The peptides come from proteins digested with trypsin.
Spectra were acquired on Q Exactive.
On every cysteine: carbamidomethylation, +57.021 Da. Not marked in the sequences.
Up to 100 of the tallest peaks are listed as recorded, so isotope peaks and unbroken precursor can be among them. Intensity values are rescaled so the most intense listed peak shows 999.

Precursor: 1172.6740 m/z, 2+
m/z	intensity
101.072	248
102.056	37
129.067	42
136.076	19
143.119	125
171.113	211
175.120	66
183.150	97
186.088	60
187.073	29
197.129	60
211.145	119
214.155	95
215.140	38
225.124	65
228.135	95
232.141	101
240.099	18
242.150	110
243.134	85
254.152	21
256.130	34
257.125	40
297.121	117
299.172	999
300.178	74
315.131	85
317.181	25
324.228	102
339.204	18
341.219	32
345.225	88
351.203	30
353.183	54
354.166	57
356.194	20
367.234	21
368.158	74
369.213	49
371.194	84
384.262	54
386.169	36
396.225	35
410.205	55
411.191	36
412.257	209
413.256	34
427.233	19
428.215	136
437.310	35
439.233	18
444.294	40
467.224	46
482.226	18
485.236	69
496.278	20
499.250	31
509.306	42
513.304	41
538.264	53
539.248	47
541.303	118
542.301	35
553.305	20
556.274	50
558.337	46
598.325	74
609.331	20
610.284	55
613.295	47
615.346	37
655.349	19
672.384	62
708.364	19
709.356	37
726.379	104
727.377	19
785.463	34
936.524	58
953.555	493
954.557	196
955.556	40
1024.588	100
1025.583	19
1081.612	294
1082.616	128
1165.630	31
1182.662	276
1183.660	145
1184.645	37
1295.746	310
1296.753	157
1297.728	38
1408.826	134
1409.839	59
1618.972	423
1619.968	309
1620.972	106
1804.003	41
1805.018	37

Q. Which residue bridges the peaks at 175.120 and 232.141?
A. The difference is 57.021, which corresponds to glycine (G), residue mass 57.021.

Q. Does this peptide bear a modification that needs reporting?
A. No, none to report.

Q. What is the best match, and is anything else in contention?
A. AVQIEGQPIILTGAPALNNVLGR
Probability correct: 99%

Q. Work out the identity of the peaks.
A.
immonium Q: 101.072
immonium E: 102.056
int GA: 129.067
a2: 143.119
b2: 171.113
y1: 175.120
int PI-CO: 183.150
int GQ: 186.088
int EG: 187.073
int LT-H2O: 197.129
int PI: 211.145
int QI-CO: 214.155
int LT: 215.140
int IE-H2O: 225.124
int VQ: 228.135
y2: 232.141
int QI: 242.150
int IE: 243.134
int EGQ-H2O: 297.121
b3: 299.172
b3 M+1: 300.178
int EGQ: 315.131
int PII: 324.228
int QPI: 339.204
int VQI: 341.219
y3: 345.225
int QIE-H2O: 353.183
int QIE: 371.194
a4: 384.262
int GQPI: 396.225
b4: 412.257
int QIEG: 428.215
int PIIL: 437.310
y4: 444.294
a5: 513.304
b5: 541.303
b5 M+1: 542.301
y5: 558.337
b6: 598.325
y6-NH3: 655.349
y6: 672.384
b7-H2O: 708.364
b7-NH3: 709.356
b7: 726.379
b7 M+1: 727.377
y7: 785.463
b9: 936.524
y9: 953.555
y9 M+1: 954.557
y9 M+2: 955.556
y10: 1024.588
y10 M+1: 1025.583
y11: 1081.612
y11 M+1: 1082.616
y12-NH3: 1165.630
y12: 1182.662
y12 M+1: 1183.660
y13: 1295.746
y13 M+1: 1296.753
y14: 1408.826
y14 M+1: 1409.839
y16: 1618.972
y16 M+1: 1619.968
y16 M+2: 1620.972

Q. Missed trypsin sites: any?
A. Missed sites: 0.

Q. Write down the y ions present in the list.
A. y1, y2, y3, y4, y5, y6, y7, y9, y10, y11, y12, y13, y14 and y16.

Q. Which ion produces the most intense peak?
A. The ion at m/z 299.172 is b3, corresponding to the first 3 residues (AVQ), charge 1+.

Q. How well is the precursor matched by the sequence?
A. A theoretical m/z of 1172.6710 puts the error at +2.6 ppm.